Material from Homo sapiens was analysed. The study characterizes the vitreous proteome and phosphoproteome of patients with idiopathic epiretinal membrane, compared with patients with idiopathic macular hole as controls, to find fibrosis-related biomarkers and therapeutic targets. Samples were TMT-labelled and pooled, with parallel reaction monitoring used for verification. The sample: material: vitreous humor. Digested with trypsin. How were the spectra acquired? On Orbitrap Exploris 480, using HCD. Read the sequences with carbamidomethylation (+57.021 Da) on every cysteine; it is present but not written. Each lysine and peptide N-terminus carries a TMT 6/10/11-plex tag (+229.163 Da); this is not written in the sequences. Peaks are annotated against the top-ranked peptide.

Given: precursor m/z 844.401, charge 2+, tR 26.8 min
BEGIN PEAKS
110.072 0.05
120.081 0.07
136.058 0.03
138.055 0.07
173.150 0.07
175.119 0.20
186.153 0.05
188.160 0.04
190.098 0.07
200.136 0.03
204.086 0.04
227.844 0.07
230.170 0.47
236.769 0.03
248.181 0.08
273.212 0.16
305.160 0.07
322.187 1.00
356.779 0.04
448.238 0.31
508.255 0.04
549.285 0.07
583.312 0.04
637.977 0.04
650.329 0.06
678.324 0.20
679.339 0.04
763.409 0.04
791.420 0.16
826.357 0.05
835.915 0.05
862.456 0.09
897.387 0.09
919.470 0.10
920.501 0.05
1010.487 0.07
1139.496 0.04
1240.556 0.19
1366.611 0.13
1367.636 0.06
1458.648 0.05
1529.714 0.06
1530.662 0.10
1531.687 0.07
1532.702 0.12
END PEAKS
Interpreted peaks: 120.081 (F immonium), 175.119 (y1+), 230.170 (tag ion), 305.160 (y2-NH3+), 322.187 (y2+), 448.238 (b1+), 508.255 (y4+), 549.285 (b2+), 650.329 (a3+), 678.324 (b3+), 791.420 (b4+), 826.357 (y7+), 862.456 (b5+), 897.387 (y8+), 919.470 (b6+), 1010.487 (y9+), 1139.496 (y10+), 1240.556 (y11+), 1366.611 (b10+)
Ranked matches:
* W[+31.9898]TELAGCTADFR (confidence 90%)
Monoisotopic mass: 1686.7875 Da | Bonds covered: 9 of 11 | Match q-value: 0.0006 | Protein: Vesicular integral-membrane protein VIP36 (LMAN2, Q12907) | Residues: 196-207 | Observed mass: 1686.787 Da | Order not fixed by the main ion series: C7-T8, A9-D10